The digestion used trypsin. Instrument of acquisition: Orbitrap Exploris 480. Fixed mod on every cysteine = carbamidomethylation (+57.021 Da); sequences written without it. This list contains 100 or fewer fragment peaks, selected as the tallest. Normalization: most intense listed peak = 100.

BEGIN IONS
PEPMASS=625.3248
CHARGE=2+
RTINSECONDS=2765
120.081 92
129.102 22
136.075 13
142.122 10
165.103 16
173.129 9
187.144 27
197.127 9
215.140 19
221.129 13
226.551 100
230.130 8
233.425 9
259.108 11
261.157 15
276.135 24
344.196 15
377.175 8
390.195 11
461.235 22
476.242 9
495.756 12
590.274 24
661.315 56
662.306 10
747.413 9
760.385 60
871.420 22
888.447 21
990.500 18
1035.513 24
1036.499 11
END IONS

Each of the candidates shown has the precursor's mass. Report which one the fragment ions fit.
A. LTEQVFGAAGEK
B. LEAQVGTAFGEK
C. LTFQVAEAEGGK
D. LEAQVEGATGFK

C; LTFQVAEAEGGK. A count of matched b and y ions gives 2 for A, 0 for B, 9 for C and 0 for D.

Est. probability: 99%
Peak identities: [(120.081, "imm. F"), (129.102, "y1-H2O"), (187.144, "a2"), (197.127, "b2-H2O"), (215.140, "b2"), (261.157, "y3"), (276.135, "internal FQ"), (344.196, "b3-H2O"), (390.195, "y4"), (461.235, "y5"), (590.274, "y6"), (661.315, "y7"), (760.385, "y8"), (871.420, "y9-NH3"), (888.447, "y9"), (1035.513, "y10")]